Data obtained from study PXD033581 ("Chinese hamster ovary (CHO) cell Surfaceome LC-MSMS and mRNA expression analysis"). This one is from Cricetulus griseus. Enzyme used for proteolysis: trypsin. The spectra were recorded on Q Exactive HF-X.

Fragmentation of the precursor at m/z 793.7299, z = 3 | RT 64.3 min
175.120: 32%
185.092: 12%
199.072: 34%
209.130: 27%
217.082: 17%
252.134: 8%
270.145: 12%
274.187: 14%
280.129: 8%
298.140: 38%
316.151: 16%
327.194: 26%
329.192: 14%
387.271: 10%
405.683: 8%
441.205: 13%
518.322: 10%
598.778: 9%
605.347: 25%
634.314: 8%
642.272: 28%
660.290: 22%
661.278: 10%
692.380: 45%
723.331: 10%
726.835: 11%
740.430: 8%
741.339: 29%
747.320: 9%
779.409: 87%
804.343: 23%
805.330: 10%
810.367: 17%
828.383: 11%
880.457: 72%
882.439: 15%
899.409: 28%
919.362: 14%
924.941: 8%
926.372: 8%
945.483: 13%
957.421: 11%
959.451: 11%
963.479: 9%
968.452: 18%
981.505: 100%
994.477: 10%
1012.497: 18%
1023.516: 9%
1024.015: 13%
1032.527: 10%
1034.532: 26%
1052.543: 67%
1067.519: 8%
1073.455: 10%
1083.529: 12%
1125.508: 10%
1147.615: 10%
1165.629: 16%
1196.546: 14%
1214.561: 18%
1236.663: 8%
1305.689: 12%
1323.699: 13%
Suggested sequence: ESVPSSGPTN[Deamidated]VSALATTSSSMLVR
How sure: 0.95
PTMs: deamidation on N10
Precursor mass error: +1.8 ppm
Explained intensity: 62%
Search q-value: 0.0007
Neutral mass: 2378.168 Da
Order not shown by the fragments: E1-S2, P4-P8, T9-N10, S20-M21
Explained peaks:
- y_1, 175.120
- int(PS), 185.092
- b_2-H2O, 199.072
- b_2, 217.082
- y_2, 274.187
- b_3-H2O, 298.140
- b_3, 316.151
- y_3, 387.271
- y_5, 605.347
- y_6, 692.380
- b_8-H2O, 723.331
- b_8, 741.339
- y_7, 779.409
- y_8, 880.457
- b_10, 957.421
- y_9, 981.505
- y_21-H2O 2+, 1023.516
- y_21-NH3 2+, 1024.015
- y_21 2+, 1032.527
- y_10-H2O, 1034.532
- y_10, 1052.543
- b_12-H2O, 1125.508
- y_11-H2O, 1147.615
- y_11, 1165.629
- b_13-H2O, 1196.546
- b_13, 1214.561
- y_12, 1236.663
- y_13-H2O, 1305.689
- y_13, 1323.699